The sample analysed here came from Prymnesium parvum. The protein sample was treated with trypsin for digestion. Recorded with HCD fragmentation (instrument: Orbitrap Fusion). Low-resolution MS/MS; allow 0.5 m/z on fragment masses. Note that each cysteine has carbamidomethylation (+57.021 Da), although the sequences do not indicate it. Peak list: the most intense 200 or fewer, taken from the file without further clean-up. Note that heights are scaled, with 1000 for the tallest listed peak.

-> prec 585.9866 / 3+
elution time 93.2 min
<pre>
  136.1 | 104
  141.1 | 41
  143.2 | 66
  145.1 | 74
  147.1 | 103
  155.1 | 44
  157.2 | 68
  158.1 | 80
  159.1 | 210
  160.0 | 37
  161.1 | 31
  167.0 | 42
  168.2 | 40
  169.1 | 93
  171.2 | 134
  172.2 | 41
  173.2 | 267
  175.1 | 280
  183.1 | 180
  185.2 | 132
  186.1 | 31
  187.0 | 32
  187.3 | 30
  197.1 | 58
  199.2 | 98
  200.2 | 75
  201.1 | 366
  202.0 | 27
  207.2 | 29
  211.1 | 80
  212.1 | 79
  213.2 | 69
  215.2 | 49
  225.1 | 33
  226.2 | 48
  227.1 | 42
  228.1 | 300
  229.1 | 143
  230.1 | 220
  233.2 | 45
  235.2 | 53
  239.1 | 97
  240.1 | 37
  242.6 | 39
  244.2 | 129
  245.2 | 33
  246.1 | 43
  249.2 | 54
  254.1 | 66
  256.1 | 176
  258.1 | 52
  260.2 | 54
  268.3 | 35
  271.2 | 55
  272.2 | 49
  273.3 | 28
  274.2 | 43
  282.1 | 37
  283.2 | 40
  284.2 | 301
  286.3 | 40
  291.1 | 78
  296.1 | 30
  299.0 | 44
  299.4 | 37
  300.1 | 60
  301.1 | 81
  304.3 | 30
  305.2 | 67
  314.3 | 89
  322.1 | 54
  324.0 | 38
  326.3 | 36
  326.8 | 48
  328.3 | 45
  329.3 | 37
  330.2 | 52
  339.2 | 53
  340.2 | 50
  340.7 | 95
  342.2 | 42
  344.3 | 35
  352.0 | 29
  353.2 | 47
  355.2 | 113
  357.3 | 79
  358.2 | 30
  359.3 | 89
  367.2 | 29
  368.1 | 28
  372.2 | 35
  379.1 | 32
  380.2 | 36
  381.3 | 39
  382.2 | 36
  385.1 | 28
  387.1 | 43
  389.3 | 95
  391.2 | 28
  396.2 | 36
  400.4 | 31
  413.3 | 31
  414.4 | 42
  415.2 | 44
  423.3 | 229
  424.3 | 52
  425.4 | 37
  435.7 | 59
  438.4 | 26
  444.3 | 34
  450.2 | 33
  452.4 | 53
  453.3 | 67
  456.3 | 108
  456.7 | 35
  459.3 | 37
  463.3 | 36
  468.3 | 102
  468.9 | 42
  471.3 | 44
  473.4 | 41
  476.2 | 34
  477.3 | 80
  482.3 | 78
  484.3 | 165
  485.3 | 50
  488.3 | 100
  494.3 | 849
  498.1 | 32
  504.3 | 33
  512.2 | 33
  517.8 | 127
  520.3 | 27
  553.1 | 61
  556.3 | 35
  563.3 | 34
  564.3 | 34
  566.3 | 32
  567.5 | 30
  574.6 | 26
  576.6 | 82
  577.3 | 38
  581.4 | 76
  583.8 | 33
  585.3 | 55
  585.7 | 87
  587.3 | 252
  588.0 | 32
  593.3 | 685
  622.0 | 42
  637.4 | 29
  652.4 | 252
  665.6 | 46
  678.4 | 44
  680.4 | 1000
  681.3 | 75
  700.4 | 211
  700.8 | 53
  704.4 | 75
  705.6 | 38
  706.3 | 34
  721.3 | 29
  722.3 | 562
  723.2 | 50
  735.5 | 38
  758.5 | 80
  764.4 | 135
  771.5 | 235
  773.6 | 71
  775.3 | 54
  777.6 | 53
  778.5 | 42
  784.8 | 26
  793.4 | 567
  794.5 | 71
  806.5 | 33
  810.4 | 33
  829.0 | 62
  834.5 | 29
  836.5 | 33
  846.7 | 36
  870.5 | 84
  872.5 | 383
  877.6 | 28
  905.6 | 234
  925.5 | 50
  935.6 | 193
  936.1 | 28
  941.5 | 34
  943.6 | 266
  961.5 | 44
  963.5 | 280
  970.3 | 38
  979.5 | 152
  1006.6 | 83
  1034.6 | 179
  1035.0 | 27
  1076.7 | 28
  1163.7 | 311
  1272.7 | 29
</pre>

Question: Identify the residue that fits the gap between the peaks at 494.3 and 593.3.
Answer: The gap is 99.0, which matches valine (V), residue mass 99.1.

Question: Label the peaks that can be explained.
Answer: 175.1 y1 +R, 423.3 y3 +TF, 494.3 y4 +A, 593.3 y5 +V, 722.3 y6 +E, 793.4 y7 +A, 979.5 y8 +W, 1272.7 y11 +PVP, 764.4 y13²⁺ +VR, 328.3 b3 +VEV, 484.3 b4 +R, 581.4 b5 +P, 680.4 b6 +V, 340.7 b6²⁺, 389.3 b7²⁺ +P, 963.5 b8 +W, 1034.6 b9 +A, 517.8 b9²⁺, 1163.7 b10 +E, 201.1 a2, 456.3 a4, 652.4 a6, 159.1 immonium W, 424.3 y3 isotope, 485.3 b4 isotope, 681.3 b6 isotope, 723.2 y6 isotope, 794.5 y7 isotope

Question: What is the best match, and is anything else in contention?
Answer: VEVRPVPWAEVATFR
Certainty: 0.99

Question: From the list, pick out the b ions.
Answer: b3, b4, b5, b6, b7, b8, b9 and b10.

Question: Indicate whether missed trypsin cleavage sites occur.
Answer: Zero missed sites.

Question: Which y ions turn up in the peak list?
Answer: y1, y3, y4, y5, y6, y7, y8, y11 and y13.

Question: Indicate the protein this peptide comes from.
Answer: Branched-chain-amino-acid transaminase (AB1Y20_015676, A0AB34K0Y0), residues 279 to 293.